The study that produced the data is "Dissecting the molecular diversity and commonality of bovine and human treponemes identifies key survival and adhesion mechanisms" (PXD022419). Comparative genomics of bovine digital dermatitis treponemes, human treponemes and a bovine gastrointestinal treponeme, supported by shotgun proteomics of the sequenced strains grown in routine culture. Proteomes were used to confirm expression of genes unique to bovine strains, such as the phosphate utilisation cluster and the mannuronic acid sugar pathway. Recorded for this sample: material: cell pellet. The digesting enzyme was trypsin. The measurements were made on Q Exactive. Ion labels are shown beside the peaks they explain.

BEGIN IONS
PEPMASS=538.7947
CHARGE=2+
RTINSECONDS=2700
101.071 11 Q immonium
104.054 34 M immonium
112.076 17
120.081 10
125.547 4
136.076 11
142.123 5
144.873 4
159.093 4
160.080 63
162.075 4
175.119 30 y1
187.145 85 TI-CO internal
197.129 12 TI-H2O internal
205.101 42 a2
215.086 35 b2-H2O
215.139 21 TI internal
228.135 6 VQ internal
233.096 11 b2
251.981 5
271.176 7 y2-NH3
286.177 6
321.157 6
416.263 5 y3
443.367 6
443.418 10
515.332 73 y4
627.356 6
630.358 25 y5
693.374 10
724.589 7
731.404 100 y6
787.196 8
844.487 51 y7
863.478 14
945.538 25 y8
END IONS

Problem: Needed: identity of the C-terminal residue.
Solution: R, that is, arginine.

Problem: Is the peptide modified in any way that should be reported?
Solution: No.

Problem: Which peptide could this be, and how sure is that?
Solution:
  MTITDVQIR	99%

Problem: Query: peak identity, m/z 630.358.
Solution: The ion y5 accounts for m/z 630.358: the last 5 residues (DVQIR), charge 1+.

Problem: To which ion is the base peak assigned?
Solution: It is y6 at m/z 731.404: the last 6 residues (TDVQIR), charge 1+.